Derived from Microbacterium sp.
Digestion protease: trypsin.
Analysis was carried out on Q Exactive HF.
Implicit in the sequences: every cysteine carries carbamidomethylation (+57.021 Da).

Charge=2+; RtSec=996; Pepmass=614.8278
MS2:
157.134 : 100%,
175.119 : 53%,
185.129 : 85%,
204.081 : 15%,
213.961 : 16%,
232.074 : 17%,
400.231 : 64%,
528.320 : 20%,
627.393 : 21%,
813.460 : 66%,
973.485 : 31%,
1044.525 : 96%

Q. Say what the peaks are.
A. 175.119 [y1], 400.231 [y3], 528.320 [y4], 627.393 [y5], 813.460 [y7], 973.485 [y8], 1044.525 [y9], 185.129 [b2], 157.134 [a2], 204.081 [internal AC-CO], 232.074 [internal AC]

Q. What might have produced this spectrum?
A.
1. AIACGEVKPQR	0.99

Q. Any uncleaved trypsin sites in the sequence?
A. No missed sites.

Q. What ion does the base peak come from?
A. You are looking at a2 at m/z 157.134, which corresponds to the first 2 residues (AI), charge 1+, minus CO.